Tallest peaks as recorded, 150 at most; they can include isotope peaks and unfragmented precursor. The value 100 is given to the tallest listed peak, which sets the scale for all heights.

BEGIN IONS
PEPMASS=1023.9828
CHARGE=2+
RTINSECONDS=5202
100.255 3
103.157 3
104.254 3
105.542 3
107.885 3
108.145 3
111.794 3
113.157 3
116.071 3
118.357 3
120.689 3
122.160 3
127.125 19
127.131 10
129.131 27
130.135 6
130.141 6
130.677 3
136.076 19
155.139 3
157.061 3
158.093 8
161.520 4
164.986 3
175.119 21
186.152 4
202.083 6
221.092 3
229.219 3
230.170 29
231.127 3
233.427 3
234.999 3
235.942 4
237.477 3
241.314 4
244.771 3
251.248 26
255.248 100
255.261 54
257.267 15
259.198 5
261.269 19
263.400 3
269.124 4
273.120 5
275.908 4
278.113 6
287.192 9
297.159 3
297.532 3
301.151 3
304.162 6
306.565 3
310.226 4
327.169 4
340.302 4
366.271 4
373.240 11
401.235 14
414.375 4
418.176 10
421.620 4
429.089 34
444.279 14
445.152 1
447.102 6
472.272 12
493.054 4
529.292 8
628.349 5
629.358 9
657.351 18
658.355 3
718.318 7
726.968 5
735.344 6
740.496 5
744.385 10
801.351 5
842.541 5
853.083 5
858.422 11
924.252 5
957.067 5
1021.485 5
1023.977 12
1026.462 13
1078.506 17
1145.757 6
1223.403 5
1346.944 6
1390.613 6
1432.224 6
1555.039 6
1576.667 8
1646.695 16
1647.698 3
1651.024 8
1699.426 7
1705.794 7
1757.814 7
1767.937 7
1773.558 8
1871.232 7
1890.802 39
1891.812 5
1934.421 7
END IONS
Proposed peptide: [+229.1629]-GNAGQSNYGYANSVMER
Certainty: almost certain
Could also be: -
Modifications: a TMT 6/10/11-plex tag on the N-terminus | Formula: C82[13C]4H132N25[15N]O30S | Monoisotopic mass: 2045.9428 Da | Error: +4.0 ppm | Share of listed intensity explained: 38% | Cleavages seen: 12 of 16 | Organism: Cyprinodon variegatus | Measured neutral mass: 2045.951 Da
Peak annotations: 230.170 tag ion, 129.131 reporter ion, 175.119 y1, 127.125 reporter ion, 136.076 imm. Y, 657.351 b5, 1078.506 b9, 444.279 a3, 401.235 b2, 1026.462 y9, 1023.977 p²⁺, 472.272 b3, 373.240 a2, 858.422 b7, 744.385 b6, 127.131 reporter ion, 418.176 y3-NH3, 287.192 b1, 629.358 a5, 158.093 y1-NH3, 529.292 b4, 718.318 y6-NH3, 735.344 y6, 130.135 reporter ion, 304.162 y2, 1390.613 y12, 130.141 reporter ion, 1021.485 b8, 259.198 a1, 273.120 internal GQS, 301.151 internal NSV, 658.355 b5 iso1

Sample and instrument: The material is from Cyprinodon variegatus. Sample conditions: run type: fraction series; material: liver; sex: male; TMT mix: 5 ethinyl estradiol 100 ng/L pools and 5 solvent control (DMSO) pools; time: 7 days exposure. Proteolysis: trypsin. MS/MS acquired on LTQ Orbitrap Elite.